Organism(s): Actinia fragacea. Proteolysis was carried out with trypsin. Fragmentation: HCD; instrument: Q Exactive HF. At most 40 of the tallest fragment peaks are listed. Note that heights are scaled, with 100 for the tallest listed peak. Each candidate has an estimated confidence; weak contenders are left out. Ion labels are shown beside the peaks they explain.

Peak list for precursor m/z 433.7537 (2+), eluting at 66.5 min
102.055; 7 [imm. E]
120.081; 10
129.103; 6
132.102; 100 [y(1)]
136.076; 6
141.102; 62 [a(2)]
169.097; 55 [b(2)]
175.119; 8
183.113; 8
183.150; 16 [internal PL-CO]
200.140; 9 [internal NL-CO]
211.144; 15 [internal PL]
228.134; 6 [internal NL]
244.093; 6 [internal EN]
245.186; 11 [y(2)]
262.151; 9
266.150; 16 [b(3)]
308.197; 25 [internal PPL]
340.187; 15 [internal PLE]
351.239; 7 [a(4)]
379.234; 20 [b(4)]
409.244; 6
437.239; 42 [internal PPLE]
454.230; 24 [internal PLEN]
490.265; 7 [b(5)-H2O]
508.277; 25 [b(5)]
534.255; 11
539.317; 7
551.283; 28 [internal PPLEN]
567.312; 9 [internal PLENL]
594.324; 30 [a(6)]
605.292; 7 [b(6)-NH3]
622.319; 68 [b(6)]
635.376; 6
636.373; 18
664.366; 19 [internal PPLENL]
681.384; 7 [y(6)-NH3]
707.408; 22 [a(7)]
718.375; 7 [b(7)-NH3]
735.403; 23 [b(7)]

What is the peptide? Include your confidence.
APPLENLI
Posterior probability: 0.99